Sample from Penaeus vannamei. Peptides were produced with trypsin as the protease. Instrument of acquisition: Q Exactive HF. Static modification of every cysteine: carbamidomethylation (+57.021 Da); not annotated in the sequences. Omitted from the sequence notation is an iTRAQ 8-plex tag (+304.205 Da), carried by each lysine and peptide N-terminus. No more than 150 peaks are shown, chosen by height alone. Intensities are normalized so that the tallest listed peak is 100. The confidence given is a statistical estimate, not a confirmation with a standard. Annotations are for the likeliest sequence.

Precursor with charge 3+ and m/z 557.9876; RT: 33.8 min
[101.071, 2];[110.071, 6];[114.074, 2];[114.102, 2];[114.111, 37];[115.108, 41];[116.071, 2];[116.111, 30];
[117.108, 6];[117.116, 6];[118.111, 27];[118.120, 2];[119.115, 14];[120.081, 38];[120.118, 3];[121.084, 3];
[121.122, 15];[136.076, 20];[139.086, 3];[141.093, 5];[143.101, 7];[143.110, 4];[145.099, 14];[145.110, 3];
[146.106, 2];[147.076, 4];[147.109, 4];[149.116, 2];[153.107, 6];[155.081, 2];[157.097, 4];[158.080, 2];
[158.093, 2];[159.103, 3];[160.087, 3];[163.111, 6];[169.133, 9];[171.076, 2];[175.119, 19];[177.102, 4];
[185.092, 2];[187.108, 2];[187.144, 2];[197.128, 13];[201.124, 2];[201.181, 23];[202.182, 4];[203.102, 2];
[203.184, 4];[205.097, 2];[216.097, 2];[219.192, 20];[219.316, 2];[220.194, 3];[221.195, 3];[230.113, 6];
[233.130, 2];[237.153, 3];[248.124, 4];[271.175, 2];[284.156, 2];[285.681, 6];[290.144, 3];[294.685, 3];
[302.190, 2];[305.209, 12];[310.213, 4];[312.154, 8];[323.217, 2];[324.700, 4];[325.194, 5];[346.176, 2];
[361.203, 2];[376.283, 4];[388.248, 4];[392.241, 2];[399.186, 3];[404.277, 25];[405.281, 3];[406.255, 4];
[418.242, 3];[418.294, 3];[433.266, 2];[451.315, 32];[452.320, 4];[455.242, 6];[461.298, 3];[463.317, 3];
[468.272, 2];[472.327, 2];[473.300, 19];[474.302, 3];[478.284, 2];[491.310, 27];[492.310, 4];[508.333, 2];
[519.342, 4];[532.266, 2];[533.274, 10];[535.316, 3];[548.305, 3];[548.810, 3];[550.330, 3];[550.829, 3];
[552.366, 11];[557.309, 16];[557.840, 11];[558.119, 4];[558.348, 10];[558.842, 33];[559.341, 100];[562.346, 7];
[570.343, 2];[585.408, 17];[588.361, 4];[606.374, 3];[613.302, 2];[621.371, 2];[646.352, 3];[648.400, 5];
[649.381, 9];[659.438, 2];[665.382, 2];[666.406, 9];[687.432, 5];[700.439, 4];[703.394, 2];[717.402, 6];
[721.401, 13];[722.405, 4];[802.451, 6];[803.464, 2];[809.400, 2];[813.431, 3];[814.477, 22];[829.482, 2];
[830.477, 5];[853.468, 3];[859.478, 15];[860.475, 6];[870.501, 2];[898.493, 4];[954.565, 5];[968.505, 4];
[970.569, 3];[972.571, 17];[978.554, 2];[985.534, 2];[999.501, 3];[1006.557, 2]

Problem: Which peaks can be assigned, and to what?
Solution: [(114.102, "reporter ion"), (114.111, "reporter ion"), (115.108, "reporter ion"), (116.111, "reporter ion"), (117.108, "reporter ion"), (117.116, "reporter ion"), (118.111, "reporter ion"), (118.120, "reporter ion"), (119.115, "reporter ion"), (120.118, "reporter ion"), (121.122, "reporter ion"), (284.156, "internal SPV"), (305.209, "cleaved tag"), (312.154, "internal PVD"), (324.700, "y3-H2O++"), (325.194, "y3-NH3++"), (376.283, "a1+"), (399.186, "internal SPVD"), (404.277, "b1+"), (405.281, "b1+ M+1"), (451.315, "y1+"), (452.320, "y1+ M+1"), (463.317, "a2+"), (473.300, "b2-H2O+"), (474.302, "b2-H2O+ M+1"), (491.310, "b2+"), (492.310, "b2+ M+1"), (552.366, "y2+"), (570.343, "b3-H2O+"), (588.361, "b3+"), (648.400, "y3-H2O+"), (649.381, "y3-NH3+"), (659.438, "a4+"), (666.406, "y3+"), (687.432, "b4+"), (802.451, "b5+"), (853.468, "y5-NH3+"), (859.478, "b6+"), (860.475, "b6+ M+1"), (870.501, "y5+"), (968.505, "y6-NH3+"), (978.554, "a7+"), (985.534, "y6+"), (1006.557, "b7+")]

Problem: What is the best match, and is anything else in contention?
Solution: VSPVDGFNTK
ID confidence: secure

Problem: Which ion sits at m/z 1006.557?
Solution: m/z: 1006.557 | Ion: b7+ | Description: the first 7 residues (VSPVDGF), charge 1+

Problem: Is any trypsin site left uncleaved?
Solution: No, none.

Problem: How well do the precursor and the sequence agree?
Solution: The error is -2.6 ppm relative to the theoretical m/z of 557.9890.